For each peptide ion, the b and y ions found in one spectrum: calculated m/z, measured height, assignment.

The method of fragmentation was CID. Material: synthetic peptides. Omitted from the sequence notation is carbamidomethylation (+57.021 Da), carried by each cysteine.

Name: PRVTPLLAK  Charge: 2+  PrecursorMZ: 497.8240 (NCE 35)
(147.113, 9) <y1>,(218.150, 28) <y2>,(254.161, 12) <b2>
(271.189, 2) <y5(2+)>,(276.169, 2) <b5(2+)>,(331.234, 13) <y3>
(332.711, 9) <b6(2+)>,(353.230, 2) <b3>,(371.247, 2) <y7(2+)>
(389.253, 33) <b7(2+)>,(424.771, 13) <b8(2+)>,(444.318, 2) <y4>
(449.298, 5) <y8(2+)>,(454.277, 13) <b4>,(541.371, 7) <y5>
(551.330, 1) <b5>,(642.419, 3) <y6>,(664.414, 53) <b6>
(741.487, 13) <y7>,(777.498, 100) <b7>,(848.535, 91) <b8>
(897.588, 1) <y8>

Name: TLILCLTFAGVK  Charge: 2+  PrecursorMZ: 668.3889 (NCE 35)
(215.139, 13) <b2>,(246.181, 2) <y2>,(303.203, 6) <y3>
(328.223, 28) <b3>,(368.224, 1) <y7(2+)>,(374.240, 7) <y4>
(441.307, 17) <b4>,(448.239, 2) <y8(2+)>,(504.781, 5) <y9(2+)>
(521.308, 22) <y5>,(561.323, 38) <y10(2+)>,(601.338, 31) <b5>
(617.865, 2) <y11(2+)>,(622.356, 45) <y6>,(714.422, 17) <b6>
(735.440, 66) <y7>,(815.470, 10) <b7>,(895.471, 100) <y8>
(962.538, 3) <b8>,(1008.555, 56) <y9>,(1033.575, 6) <b9>
(1090.597, 2) <b10>,(1121.639, 28) <y10>,(1189.665, 13) <b11>

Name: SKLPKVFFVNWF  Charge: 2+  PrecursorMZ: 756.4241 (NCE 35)
(216.134, 4) <b2>,(327.221, 1) <b6(2+)>,(329.218, 18) <b3>
(352.166, 13) <y2>,(426.271, 2) <b4>,(466.208, 9) <y3>
(474.289, 1) <b8(2+)>,(523.823, 3) <b9(2+)>,(554.366, 4) <b5>
(565.277, 4) <y4>,(580.845, 12) <b10(2+)>,(592.319, 6) <y9(2+)>
(648.861, 9) <y10(2+)>,(653.434, 28) <b6>,(673.885, 100) <b11(2+)>
(712.345, 15) <y5>,(800.503, 25) <b7>,(859.414, 13) <y6>
(947.571, 24) <b8>,(958.482, 3) <y7>,(1046.640, 63) <b9>
(1086.577, 3) <y8>,(1160.683, 42) <b10>,(1183.630, 69) <y9>
(1296.714, 22) <y10>,(1346.762, 1) <b11>

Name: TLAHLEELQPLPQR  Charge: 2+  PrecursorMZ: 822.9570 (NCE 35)
(286.176, 1) <b3>,(303.178, 1) <y2>,(400.230, 34) <y3>
(423.235, 10) <b4>,(426.259, 1) <y7(2+)>,(454.248, 1) <b8(2+)>
(513.314, 3) <y4>,(518.277, 3) <b9(2+)>,(536.319, 21) <b5>
(555.301, 1) <y9(2+)>,(610.367, 100) <y5>,(623.346, 1) <b11(2+)>
(665.362, 20) <b6>,(671.872, 3) <b12(2+)>,(680.373, 42) <y11(2+)>
(715.891, 27) <y12(2+)>,(735.901, 1) <b13(2+)>,(738.426, 34) <y6>
(772.433, 2) <y13(2+)>,(794.404, 25) <b7>,(851.510, 19) <y7>
(907.488, 37) <b8>,(980.552, 21) <y8>,(1035.547, 70) <b9>
(1109.595, 49) <y9>,(1132.600, 2) <b10>,(1222.679, 27) <y10>
(1245.684, 35) <b11>,(1342.737, 1) <b12>,(1359.738, 4) <y11>
(1430.775, 1) <y12>,(1470.795, 3) <b13>

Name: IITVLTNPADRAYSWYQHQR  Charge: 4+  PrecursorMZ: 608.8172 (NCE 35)
(175.119, 1) <y1>,(220.622, 1) <y3(2+)>,(227.175, 57) <b2>
(244.458, 1) <y5(3+)>,(303.178, 4) <y2>,(328.223, 15) <b3>
(335.495, 1) <y7(3+)>,(366.183, 2) <y5(2+)>,(389.849, 1) <y8(3+)>
(413.528, 1) <y9(3+)>,(427.292, 15) <b4>,(440.236, 8) <y3>
(459.222, 2) <y6(2+)>,(465.562, 7) <y10(3+)>,(502.738, 8) <y7(2+)>
(503.904, 1) <y11(3+)>,(527.583, 8) <y12(3+)>,(540.376, 16) <b5>
(559.934, 18) <y13(3+)>,(568.295, 6) <y4>,(584.270, 24) <y8(2+)>
(597.846, 48) <b11(2+)>,(597.948, 48) <y14(3+)>,(619.789, 2) <y9(2+)>
(633.364, 6) <b12(2+)>,(641.423, 5) <b6>,(697.839, 4) <y10(2+)>
(702.349, 100) <y17(3+)>,(714.896, 3) <b13(2+)>,(731.358, 16) <y5>
(753.383, 1) <b19(3+)>,(755.466, 5) <b7>,(758.412, 4) <b14(2+)>
(773.726, 35) <y19(3+)>,(790.871, 10) <y12(2+)>,(839.398, 15) <y13(2+)>
(852.519, 3) <b8>,(896.419, 4) <y14(2+)>,(917.438, 2) <y6>
(932.983, 1) <b16(2+)>,(946.943, 4) <y15(2+)>,(997.013, 1) <b17(2+)>
(1004.470, 4) <y7>,(1038.583, 1) <b10>,(1053.019, 2) <y17(2+)>
(1103.543, 1) <y18(2+)>,(1129.571, 1) <b19(2+)>,(1238.570, 1) <y9>
(1265.721, 1) <b12>

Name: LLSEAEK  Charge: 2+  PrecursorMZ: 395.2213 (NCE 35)
(147.113, 1) <y1>,(227.175, 27) <b2>,(276.155, 1) <y2>
(282.137, 1) <y5(2+)>,(314.207, 1) <b3>,(338.679, 1) <y6(2+)>
(347.193, 1) <y3>,(443.250, 1) <b4>,(476.235, 1) <y4>
(514.287, 1) <b5>,(563.267, 100) <y5>,(643.330, 1) <b6>
(676.351, 6) <y6>

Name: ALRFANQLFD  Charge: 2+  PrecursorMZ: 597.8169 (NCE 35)
(185.128, 1) <b2>,(281.113, 20) <y2>,(337.193, 1) <b6(2+)>
(341.230, 6) <b3>,(394.197, 4) <y3>,(401.222, 1) <b7(2+)>
(457.764, 20) <b8(2+)>,(488.298, 2) <b4>,(531.298, 100) <b9(2+)>
(559.335, 7) <b5>,(562.298, 1) <y9(2+)>,(636.299, 4) <y5>
(673.378, 5) <b6>,(707.336, 1) <y6>,(801.437, 13) <b7>
(854.404, 6) <y7>,(914.521, 49) <b8>,(1010.505, 2) <y8>
(1061.589, 1) <b9>

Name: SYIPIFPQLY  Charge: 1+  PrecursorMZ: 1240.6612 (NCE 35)
(364.187, 1) <b3>,(423.224, 1) <y3>,(461.239, 1) <b4>
(520.277, 55) <y4>,(574.324, 1) <b5>,(667.345, 33) <y5>
(721.392, 19) <b6>,(780.429, 1) <y6>,(818.445, 1) <b7>
(877.482, 100) <y7>,(946.503, 10) <b8>,(990.566, 16) <y8>
(1059.587, 47) <b9>,(1153.629, 1) <y9>

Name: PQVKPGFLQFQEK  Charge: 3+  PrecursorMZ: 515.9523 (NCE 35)
(147.113, 1) <y1>,(226.119, 25) <b2>,(227.145, 2) <b4(2+)>
(276.145, 5) <y4(2+)>,(276.155, 5) <y2>,(304.182, 1) <b6(2+)>
(325.187, 9) <b3>,(340.174, 1) <y5(2+)>,(377.716, 11) <b7(2+)>
(396.716, 5) <y6(2+)>,(404.214, 3) <y3>,(434.258, 20) <b8(2+)>
(453.282, 3) <b4>,(470.250, 1) <y7(2+)>,(498.287, 18) <b9(2+)>
(498.761, 18) <y8(2+)>,(547.287, 19) <y9(2+)>,(550.335, 1) <b5>
(551.282, 26) <y4>,(571.821, 7) <b10(2+)>,(607.356, 2) <b6>
(611.335, 14) <y10(2+)>,(635.851, 6) <b11(2+)>,(660.869, 100) <y11(2+)>
(679.341, 28) <y5>,(700.372, 12) <b12(2+)>,(724.898, 36) <y12(2+)>
(754.425, 6) <b7>,(792.425, 11) <y6>,(867.509, 3) <b8>
(939.493, 1) <y7>,(995.567, 2) <b9>,(996.515, 2) <y8>
(1093.568, 19) <y9>,(1142.636, 1) <b10>,(1221.663, 1) <y10>
(1270.694, 1) <b11>

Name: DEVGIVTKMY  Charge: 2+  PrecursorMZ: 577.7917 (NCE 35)
(182.081, 23) <y1>,(245.077, 19) <b2>,(313.122, 30) <y2>
(321.170, 1) <y5(2+)>,(344.145, 12) <b3>,(377.712, 1) <y6(2+)>
(401.167, 10) <b4>,(421.735, 14) <b8(2+)>,(441.217, 16) <y3>
(455.757, 9) <y8(2+)>,(487.255, 12) <b9(2+)>,(514.251, 48) <b5>
(520.278, 1) <y9(2+)>,(542.264, 28) <y4>,(613.319, 19) <b6>
(641.333, 67) <y5>,(714.367, 17) <b7>,(754.417, 7) <y6>
(811.438, 36) <y7>,(842.462, 43) <b8>,(910.507, 10) <y8>
(973.502, 100) <b9>

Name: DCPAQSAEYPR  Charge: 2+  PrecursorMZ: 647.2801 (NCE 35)
(272.172, 12) <y2>,(276.065, 21) <b2>,(318.161, 1) <y5(2+)>
(373.118, 1) <b3>,(425.706, 1) <y7(2+)>,(435.235, 18) <y3>
(444.155, 5) <b4>,(461.225, 1) <y8(2+)>,(509.751, 100) <y9(2+)>
(564.278, 9) <y4>,(572.213, 10) <b5>,(589.767, 8) <y10(2+)>
(635.315, 9) <y5>,(659.245, 3) <b6>,(722.347, 27) <y6>
(730.282, 4) <b7>,(850.405, 11) <y7>,(859.325, 12) <b8>
(921.442, 3) <y8>,(1018.495, 88) <y9>,(1022.388, 15) <b9>
(1119.441, 1) <b10>,(1178.526, 1) <y10>